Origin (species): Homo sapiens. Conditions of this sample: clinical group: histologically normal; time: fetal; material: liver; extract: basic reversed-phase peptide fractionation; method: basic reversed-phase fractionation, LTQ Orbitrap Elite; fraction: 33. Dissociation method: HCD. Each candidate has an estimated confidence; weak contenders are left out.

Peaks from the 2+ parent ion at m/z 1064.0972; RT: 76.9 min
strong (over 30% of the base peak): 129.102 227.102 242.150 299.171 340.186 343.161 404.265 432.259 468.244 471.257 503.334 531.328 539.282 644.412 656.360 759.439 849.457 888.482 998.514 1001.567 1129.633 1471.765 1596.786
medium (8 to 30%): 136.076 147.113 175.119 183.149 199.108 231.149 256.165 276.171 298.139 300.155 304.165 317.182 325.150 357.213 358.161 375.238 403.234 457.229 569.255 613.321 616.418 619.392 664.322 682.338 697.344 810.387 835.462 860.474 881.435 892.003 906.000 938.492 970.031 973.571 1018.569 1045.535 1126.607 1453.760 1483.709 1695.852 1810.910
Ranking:
- KFGVVLDEIKPSSAPELQAV - 99%
Mods: none; Molecular formula: C97H159N23O30; Calculated mass: 2126.1623 Da; Share of listed intensity explained: 57%; Bond coverage: 12 of 19; Source protein: Coatomer subunit epsilon (COPE, O14579); Protein positions: 65-84; Organism: Homo sapiens
Fragment matches: b9 1001.567, internal PELQ 468.244, b5 531.328, y6 656.360, internal PEL 340.186, internal PELQA 539.282, b8 888.482, b4 432.259, b6 644.412, b7 759.439, a4 404.265, a5 503.334, b16^2+ 849.457, y10 998.514, y3-H2O 299.171, internal PSSA 343.161, internal FGV 304.165, y11 1126.607, b2 276.171, a9 973.571, internal FGVV 403.234, a6 616.418, b18^2+ 970.031, internal LDE 358.161, y3 317.182, b17^2+ 906.000, internal GVV 256.165, internal PSSAPE 569.255, internal VLDE 457.229, y3-NH3 300.155, internal APE 298.139